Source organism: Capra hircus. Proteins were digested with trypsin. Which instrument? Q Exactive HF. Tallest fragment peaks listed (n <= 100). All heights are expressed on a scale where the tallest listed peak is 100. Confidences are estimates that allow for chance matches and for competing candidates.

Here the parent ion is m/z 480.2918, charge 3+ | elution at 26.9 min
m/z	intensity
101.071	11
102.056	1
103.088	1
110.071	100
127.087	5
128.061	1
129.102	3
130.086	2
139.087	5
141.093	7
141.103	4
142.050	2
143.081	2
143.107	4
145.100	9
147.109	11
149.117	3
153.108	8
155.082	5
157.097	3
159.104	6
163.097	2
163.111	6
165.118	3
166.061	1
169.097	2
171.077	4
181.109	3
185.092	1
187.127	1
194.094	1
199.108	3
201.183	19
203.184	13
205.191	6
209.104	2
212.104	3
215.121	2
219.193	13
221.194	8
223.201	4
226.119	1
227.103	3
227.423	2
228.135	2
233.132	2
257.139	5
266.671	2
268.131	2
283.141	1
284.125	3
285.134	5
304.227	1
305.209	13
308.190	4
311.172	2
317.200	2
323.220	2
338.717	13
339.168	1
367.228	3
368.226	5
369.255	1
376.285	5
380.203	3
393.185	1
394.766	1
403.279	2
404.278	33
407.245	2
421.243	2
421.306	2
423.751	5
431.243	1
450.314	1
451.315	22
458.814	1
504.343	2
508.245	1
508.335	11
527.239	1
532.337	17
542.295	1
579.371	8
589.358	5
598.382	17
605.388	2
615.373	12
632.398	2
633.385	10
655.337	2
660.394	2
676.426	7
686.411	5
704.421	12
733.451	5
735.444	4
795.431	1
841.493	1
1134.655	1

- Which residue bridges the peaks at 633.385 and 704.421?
  It works out to 71.036, which fits alanine (A) (residue mass 71.037).

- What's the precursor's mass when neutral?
  From (m/z − 1.00728) × 3 we get 1437.854 Da.

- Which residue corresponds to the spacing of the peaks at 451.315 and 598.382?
  That is a gap of 147.067, so it matches phenylalanine (F) (residue mass 147.068).

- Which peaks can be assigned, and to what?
  101.071 imm Q | 110.071 imm H | 181.109 internal AH-CO | 209.104 internal AH | 257.139 internal HF-CO | 285.134 internal HF | 305.209 whole tag | 368.226 y3++ | 376.285 a1+ | 404.278 b1+ | 421.243 b5++ | 451.315 y1+ | 504.343 a2+ | 532.337 b2+ | 598.382 y2+ | 605.388 a3+ | 615.373 b3-H2O+ | 633.385 b3+ | 676.426 a4+ | 686.411 b4-H2O+ | 704.421 b4+ | 735.444 y3+

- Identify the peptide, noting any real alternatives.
  [+304.2054]-VQTAHFK[+304.2054]
Chance of being right: 0.99
Other candidates: none found